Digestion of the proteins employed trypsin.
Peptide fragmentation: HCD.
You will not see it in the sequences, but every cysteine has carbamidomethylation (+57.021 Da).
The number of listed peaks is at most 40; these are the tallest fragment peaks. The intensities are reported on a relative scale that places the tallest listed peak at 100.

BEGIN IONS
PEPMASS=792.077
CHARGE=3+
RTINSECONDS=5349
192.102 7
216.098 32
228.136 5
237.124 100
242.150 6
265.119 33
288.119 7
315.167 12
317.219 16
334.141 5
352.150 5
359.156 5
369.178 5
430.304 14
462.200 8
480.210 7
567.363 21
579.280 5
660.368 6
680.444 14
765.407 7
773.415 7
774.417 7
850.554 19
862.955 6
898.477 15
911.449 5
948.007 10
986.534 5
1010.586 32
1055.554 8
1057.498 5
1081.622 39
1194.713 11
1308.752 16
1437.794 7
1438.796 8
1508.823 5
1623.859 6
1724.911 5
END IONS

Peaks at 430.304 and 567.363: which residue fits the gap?
The step is 137.059; histidine (H) has residue mass 137.059 and matches it.

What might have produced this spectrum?
* TYSQVATDAENLACGLLHLGLK (0.99)

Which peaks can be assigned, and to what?
317.22: y3 +GLK, 430.30: y4 +L, 567.36: y5 +H, 680.44: y6 +L, 850.55: y8 +GL, 1010.59: y9 +C, 1081.62: y10 +A, 1194.71: y11 +L, 1308.75: y12 +N, 1437.79: y13 +E, 1508.82: y14 +A, 1623.86: y15 +D, 1724.91: y16 +T, 862.96: y16++, 898.48: y17++ +A, 948.01: y18++ +V, 1055.55: y20++ +SQ, 265.12: b2 +TY, 352.15: b3 +S, 480.21: b4 +Q, 579.28: b5 +V, 334.14: b3-H2O, 462.20: b4-H2O, 237.12: a2, 216.10: internal-SQ, 228.14: internal-QV, 288.12: internal-ATD, 315.17: internal-SQV, 359.16: internal-ATDA, 1438.80: y13 iso1

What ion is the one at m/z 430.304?
The signal at m/z 430.304 corresponds to y4, namely the last 4 residues (LGLK), charge 1+.

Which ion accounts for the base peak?
The peak at m/z 237.124 is assigned to a2, which represents the first 2 residues (TY), charge 1+, minus CO.

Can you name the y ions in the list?
y3, y4, y5, y6, y8, y9, y10, y11, y12, y13, y14, y15, y16, y17, y18 and y20.

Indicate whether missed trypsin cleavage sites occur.
No.